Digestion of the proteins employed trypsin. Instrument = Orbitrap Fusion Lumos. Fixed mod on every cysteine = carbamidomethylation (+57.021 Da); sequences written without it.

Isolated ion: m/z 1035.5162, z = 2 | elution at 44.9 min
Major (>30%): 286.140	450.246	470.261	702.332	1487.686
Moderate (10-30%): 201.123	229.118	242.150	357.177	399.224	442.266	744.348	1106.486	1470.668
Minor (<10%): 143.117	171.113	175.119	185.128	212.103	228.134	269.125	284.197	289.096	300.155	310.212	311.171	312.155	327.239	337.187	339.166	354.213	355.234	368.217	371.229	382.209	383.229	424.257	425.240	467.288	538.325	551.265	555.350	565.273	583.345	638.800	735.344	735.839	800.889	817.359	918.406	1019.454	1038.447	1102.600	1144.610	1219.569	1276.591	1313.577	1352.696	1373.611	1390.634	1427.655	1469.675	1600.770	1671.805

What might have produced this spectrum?
DIGIALPNGISTTDHDGFAR, very high, 99%

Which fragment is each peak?
ion	m/z
IG-CO internal	143.117
IG internal	171.113
y1+	175.119
IA internal	185.128
a2+	201.123
PN internal	212.103
b2+	229.118
GIA internal	242.150
PNG internal	269.125
IGI internal	284.197
b3+	286.140
IGIA internal	355.234
a4+	371.229
LPNG internal	382.209
b4+	399.224
a5+	442.266
y4+	450.246
b5+	470.261
a6+	555.350
y5+	565.273
b6+	583.345
y12++	638.800
y6+	702.332
y14-H2O++	735.344
y14-NH3++	735.839
y14++	744.348
y15++	800.889
y7+	817.359
y8+	918.406
y9+	1019.454
y10+	1106.486
y11+	1219.569
y12+	1276.591
y13-NH3+	1373.611
y13+	1390.634
y14-H2O+	1469.675
y14-NH3+	1470.668
y14+	1487.686
y15+	1600.770
y16+	1671.805

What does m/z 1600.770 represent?
The ion observed at m/z 1600.770 is y15+. It represents the last 15 residues (LPNGISTTDHDGFAR), charge 1+.

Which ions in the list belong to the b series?
b2, b3, b4, b5 and b6.

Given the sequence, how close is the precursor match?
The calculated m/z comes out at 1035.5162, for an error of 0.0 ppm.

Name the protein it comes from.
Right handed beta helix domain-containing protein (PIOMA14_I_1603, A0A0S3UKV2), residues 460 to 479 (not unique: other genes encoding it, 8).